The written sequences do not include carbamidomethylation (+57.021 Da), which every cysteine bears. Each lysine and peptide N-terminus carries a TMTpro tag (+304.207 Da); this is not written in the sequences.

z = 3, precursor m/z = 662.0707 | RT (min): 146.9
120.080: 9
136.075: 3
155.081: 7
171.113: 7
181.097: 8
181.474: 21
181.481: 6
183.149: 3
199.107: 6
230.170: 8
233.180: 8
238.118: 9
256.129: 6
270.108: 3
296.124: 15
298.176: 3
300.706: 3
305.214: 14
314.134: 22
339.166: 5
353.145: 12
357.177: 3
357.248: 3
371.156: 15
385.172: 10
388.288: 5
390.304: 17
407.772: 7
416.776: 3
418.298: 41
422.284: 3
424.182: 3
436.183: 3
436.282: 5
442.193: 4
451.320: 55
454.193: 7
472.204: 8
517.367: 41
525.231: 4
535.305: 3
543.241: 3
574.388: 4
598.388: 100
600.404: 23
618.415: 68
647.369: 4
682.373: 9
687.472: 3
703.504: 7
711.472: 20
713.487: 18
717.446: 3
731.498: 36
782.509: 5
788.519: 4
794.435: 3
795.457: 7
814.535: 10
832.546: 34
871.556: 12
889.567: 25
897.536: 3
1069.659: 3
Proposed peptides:
1) IVTITGPTDAIFK - 99%
Modified residues: only the fixed ones
Theoretical neutral mass: 1983.1902 Da
Error: +0.1 ppm
Bonds covered: 11 of 12
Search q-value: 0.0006
Explained peaks: 451.320 is y1 | 598.388 is y2 | 711.472 is y3 | 782.509 is y4 | 897.536 is y5 | 418.298 is b1 | 517.367 is b2 | 618.415 is b3 | 731.498 is b4 | 832.546 is b5 | 889.567 is b6 | 600.404 is b3-H2O | 713.487 is b4-H2O | 814.535 is b5-H2O | 871.556 is b6-H2O | 1069.659 is b8-H2O | 390.304 is a1 | 703.504 is a4 | 155.081 is internal GP | 171.113 is internal PT-CO | 181.097 is internal PT-H2O | 199.107 is internal PT | 238.118 is internal TGP-H2O | 256.129 is internal TGP | 296.124 is internal PTD-H2O | 314.134 is internal PTD | 357.177 is internal TGPT | 371.156 is internal GPTD | 385.172 is internal PTDA | 120.080 is imm(F) | 305.214 is intact tag

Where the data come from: The study covers Homo sapiens and Mus musculus. Proteins were digested with trypsin. The fragmentation method was HCD, and the measurements were made on Orbitrap Eclipse.